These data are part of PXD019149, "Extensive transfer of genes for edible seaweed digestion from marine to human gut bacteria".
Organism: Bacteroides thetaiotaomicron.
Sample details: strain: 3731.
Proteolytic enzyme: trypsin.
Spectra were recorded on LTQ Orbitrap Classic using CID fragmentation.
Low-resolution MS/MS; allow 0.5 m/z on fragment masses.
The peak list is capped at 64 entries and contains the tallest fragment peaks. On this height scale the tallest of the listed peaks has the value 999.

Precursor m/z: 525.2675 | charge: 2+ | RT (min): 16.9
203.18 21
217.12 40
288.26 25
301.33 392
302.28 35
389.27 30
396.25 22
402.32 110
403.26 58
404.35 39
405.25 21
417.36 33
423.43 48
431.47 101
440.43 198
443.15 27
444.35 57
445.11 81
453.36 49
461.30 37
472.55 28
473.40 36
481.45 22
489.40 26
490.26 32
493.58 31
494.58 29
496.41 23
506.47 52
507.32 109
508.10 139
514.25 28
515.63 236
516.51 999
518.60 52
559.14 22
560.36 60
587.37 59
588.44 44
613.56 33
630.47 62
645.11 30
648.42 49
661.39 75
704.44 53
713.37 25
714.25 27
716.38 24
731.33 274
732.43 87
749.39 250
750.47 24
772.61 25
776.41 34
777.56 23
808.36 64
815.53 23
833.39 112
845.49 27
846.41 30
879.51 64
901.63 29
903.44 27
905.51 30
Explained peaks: 301.33: y3; 389.27: b4; 402.32: y4; 431.47: y9-18(2+); 440.43: y9(2+); 473.40: y5; 490.26: b5; 516.51: precursor-18(2+); 560.36: y6; 648.42: b7; 661.39: y7; 731.33: b8-18; 732.43: b8-18 13C; 749.39: b8; 750.47: b8 13C; 808.36: y8; 846.41: b9; 879.51: y9; 903.44: b10
Candidates: {"GLAM(ox)TSATPGK": 0.99}
Modifications: oxidation on M4
Elemental formula: C43H76N12O16S
Precursor mass error: -1.8 ppm
Matched intensity: 59%
Residues whose order the peaks leave open: G1-L2